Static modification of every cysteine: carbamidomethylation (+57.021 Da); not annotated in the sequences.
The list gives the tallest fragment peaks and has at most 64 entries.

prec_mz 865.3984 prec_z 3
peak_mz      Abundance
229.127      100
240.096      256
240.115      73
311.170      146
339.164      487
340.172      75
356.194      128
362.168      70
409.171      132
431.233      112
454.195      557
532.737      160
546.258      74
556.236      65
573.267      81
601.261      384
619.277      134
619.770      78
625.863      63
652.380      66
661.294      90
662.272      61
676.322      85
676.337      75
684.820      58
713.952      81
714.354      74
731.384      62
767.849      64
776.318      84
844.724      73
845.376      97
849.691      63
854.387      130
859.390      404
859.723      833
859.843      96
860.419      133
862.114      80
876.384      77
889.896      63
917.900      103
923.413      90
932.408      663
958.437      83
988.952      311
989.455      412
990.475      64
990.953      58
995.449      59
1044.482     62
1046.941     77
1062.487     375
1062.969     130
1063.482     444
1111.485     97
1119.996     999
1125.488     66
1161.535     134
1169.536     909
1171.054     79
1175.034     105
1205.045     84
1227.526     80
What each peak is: nothing assigned
Rank 1: no peptide assigned
Measured neutral mass: 2593.173 Da

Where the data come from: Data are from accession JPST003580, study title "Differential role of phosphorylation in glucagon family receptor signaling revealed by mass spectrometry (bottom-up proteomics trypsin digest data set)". Sample source (organism): Homo sapiens. Conditions of this sample: strain: FreeStyle 293-F; material: cells; treatment: biotinylated GCGR agonist; dose: 1 µM; time: 10 min. Protease used: trypsin.